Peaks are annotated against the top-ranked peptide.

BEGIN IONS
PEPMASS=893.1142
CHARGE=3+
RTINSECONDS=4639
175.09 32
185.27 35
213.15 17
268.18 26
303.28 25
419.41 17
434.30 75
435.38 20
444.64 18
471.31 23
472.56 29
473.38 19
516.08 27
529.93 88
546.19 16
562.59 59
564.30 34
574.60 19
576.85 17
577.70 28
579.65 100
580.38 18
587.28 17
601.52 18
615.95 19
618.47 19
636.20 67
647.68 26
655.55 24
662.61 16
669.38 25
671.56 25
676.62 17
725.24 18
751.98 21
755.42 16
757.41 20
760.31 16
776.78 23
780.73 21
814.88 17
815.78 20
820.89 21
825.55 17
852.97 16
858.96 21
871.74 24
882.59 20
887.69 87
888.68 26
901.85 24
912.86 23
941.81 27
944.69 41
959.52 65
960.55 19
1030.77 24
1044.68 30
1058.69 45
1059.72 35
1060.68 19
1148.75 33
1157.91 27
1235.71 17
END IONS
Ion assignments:
y2	303.28
y3	434.30
y4	562.59
y7	887.69
y8	944.69
y10	1148.75
y11	1235.71
y11 2+	618.47
b9	959.52
b10 2+	529.93
b11	1157.91
b11 2+	579.65
b12 2+	636.20
b13 2+	671.56
b2-H2O	185.27
b13-H2O 2+	662.61
a10	1030.77
y1 or a2	175.09
b10 or b21 2+	1058.69
y3 isotope	435.38
b9 isotope	960.55
Putative IDs:
1. TTDRLVDSAVVLATSGM[Oxidation]GPDLQMQR | 99%
Elemental formula: C110H189N33O40S2
Error: -0.1 ppm
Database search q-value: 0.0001
Protein match: Chaperone protein HtpG (htpG, A9W1H7)
Position in protein: 520-544
Precursor neutral mass: 2676.321 Da
Stretches of unproven order: T1-A9, G16-M17, P19-L21, Q24-R25

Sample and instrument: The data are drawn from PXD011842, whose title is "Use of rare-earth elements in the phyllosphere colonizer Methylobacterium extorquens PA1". The material is from Methylorubrum extorquens PA1. Experimental condition: strain: PA1; material: bacterial cells. The digestion used trypsin. Fragmentation by HCD; spectra measured on Orbitrap Fusion. The fragment scans are low resolution (about ±0.5 m/z).